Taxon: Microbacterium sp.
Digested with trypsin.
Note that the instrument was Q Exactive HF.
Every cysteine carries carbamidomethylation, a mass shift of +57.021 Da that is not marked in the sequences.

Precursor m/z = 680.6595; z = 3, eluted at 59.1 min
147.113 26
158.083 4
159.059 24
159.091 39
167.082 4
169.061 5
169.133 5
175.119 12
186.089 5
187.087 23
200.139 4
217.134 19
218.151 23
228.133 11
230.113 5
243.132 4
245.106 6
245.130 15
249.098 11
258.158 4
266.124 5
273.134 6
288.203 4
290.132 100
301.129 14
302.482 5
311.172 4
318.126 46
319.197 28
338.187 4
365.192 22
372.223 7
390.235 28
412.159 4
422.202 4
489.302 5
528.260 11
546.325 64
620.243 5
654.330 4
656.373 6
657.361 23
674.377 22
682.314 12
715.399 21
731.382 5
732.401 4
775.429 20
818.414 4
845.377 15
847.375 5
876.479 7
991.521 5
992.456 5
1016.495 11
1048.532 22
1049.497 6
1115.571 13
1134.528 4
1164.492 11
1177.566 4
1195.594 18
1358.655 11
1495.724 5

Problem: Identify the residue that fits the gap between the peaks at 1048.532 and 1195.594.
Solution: A residue mass of 147.068, that of phenylalanine (F), matches the observed gap of 147.062.

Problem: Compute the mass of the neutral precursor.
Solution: A neutral mass of 2038.957 Da follows from (m/z − 1.00728) × 3.

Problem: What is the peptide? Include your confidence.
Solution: MWVQHYFGDTTQGVATAK
Confidence: very high, 99%
Other candidates: -

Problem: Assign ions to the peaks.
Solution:
147.113,y1
159.091,imm W
186.089,QG internal
200.139,y2-H2O
218.151,y2
228.133,VQ internal
230.113,TQ internal
266.124,QH internal
273.134,HY-CO internal
290.132,a2
301.129,HY internal
318.126,b2
319.197,y3
365.192,VQH internal
372.223,y4-H2O
390.235,y4
489.302,y5
528.260,VQHY internal
546.325,y6
656.373,y7-H2O
657.361,y7-NH3
674.377,y7
682.314,b5
775.429,y8
845.377,b6
876.479,y9
992.456,b7
1048.532,y11
1164.492,b9
1195.594,y12
1358.655,y13
1495.724,y14

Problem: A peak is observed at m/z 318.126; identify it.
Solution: The ion at m/z 318.126 is b2, corresponding to the first 2 residues (MW), charge 1+.

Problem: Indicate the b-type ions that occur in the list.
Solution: b2, b5, b6, b7 and b9.

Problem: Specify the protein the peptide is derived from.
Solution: CDP-glycerol glycerophosphotransferase family protein (NMQ05_11555, A0ACD4B2J5, Microbacterium maritypicum), residues 371 to 388 (shared; other genes: 3).